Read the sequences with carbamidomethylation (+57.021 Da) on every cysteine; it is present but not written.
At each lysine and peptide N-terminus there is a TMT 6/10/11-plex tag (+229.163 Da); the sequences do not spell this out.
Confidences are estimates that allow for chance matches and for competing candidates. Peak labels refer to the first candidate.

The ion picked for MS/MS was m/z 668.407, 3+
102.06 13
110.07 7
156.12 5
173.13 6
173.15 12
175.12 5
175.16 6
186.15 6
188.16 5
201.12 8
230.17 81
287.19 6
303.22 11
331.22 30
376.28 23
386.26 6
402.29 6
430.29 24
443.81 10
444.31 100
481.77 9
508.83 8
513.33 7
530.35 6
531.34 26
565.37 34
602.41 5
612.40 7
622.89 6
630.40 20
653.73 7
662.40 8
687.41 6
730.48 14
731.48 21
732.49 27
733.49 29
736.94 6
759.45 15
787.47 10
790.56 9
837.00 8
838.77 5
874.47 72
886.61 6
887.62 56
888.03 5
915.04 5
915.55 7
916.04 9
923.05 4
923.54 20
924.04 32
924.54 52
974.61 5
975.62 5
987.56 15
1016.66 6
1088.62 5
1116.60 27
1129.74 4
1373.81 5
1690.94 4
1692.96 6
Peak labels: 376.28 (y1); 790.56 (y3); 887.62 (y4); 444.31 (y4²⁺); 1016.66 (y5); 508.83 (y5²⁺); 1129.74 (y6); 565.37 (y6²⁺); 622.89 (y7²⁺); 1373.81 (y8); 687.41 (y8²⁺); 736.94 (y9²⁺); 787.47 (y10²⁺); 837.00 (y11²⁺); 331.22 (b1); 430.29 (b2); 531.34 (b3); 630.40 (b4); 759.45 (b5); 874.47 (b6); 987.56 (b7); 1116.60 (b8); 513.33 (b3-H2O); 612.40 (b4-H2O); 303.22 (a1); 402.29 (a2); 602.41 (a4); 662.40 (p-H2O³⁺); 173.13 (internal VT-CO); 201.12 (internal VT); 102.06 (imm. E); 230.17 (intact tag)
Possible peptides:
1) TVTVEDLEPGKK 99%
Modified residues: only the fixed ones; Molecular formula: C81[13C]12H158N17[15N]3O27; Share of listed intensity explained: 65%; Cleavages seen: 10 of 11; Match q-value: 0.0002; Species: Homo sapiens; Precursor neutral mass: 2002.199 Da

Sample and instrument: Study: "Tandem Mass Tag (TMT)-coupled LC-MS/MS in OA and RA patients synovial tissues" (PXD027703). In terms of species, the sample is from Homo sapiens. Conditions of this sample: run type: fraction series; material: synovial tissue; mixed groups: rheumatoid arthritis pools and osteoarthritis pools; extract: high pH reversed-phase peptide fraction. Digestion was done with trypsin. Peptides were fragmented with HCD and the spectra were recorded on Q Exactive.